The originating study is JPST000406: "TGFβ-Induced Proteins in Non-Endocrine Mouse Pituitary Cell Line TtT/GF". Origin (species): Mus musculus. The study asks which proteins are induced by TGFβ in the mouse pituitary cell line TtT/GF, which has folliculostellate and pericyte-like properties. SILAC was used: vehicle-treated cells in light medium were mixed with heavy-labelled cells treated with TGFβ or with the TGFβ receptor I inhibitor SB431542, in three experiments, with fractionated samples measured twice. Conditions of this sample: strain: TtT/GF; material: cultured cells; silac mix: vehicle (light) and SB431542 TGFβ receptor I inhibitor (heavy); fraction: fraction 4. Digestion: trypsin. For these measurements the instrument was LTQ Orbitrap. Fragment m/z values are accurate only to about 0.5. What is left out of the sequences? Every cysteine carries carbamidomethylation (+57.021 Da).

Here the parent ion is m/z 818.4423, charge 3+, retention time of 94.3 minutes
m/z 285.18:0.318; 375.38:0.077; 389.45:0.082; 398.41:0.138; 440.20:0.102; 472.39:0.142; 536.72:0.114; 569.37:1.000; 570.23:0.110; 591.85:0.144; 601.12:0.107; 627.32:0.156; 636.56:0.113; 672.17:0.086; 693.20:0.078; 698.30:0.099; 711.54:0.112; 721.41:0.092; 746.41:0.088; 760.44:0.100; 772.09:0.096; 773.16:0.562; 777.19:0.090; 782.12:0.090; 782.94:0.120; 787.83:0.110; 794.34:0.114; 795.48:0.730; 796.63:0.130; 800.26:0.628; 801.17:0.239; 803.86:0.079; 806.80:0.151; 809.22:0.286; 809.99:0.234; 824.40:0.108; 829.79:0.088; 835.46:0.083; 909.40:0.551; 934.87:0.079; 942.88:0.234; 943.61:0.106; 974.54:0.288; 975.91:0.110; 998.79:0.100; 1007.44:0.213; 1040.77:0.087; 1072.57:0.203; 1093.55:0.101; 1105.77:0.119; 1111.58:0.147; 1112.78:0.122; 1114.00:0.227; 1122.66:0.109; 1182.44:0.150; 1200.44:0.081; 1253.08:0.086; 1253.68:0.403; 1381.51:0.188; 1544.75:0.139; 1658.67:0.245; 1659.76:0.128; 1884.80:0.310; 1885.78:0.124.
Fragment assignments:
375.38 → y3+ +PPR[+6.0201]
472.39 → y4+ +P
569.37 → y5+ +P
285.18 → y5++
698.30 → y6+ +E
795.48 → y7+ +P
398.41 → y7++
909.40 → y8+ +N
1072.57 → y9+ +Y
536.72 → y9++
1200.44 → y10+ +Q
636.56 → y11++ +A
672.17 → y12++ +A
772.09 → y14++ +EA
1007.44 → y19++
1114.00 → y22++ +GGV
440.20 → b5+
711.54 → b8+ +ISA
824.40 → b9+ +I
1111.58 → b12+ +SEA
591.85 → b13++ +A
1253.68 → b14+ +A
627.32 → b14++
1381.51 → b15+ +Q
1544.75 → b16+ +Y
773.16 → b16++
1658.67 → b17+ +N
829.79 → b17++
1884.80 → b19+ +PE
942.88 → b19++
693.20 → b8-H2O+
1093.55 → b12-H2O+
934.87 → b19-NH3++
1182.44 → b13+ or y10-H2O+
570.23 → y5+ 13C
796.63 → y7+ 13C
1112.78 → b12+ 13C
1659.76 → b17+ 13C
1885.78 → b19+ 13C
Candidate peptides:
1. ILGGVISAISEAAAQYNPEPPPPR[+6.0201], firm, 99%
Precursor error: -0.3 ppm
Bond coverage: 15 of 23
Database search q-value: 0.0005
Protein: Calpain small subunit 1 (Capns1, O88456)
Taxon: Mus musculus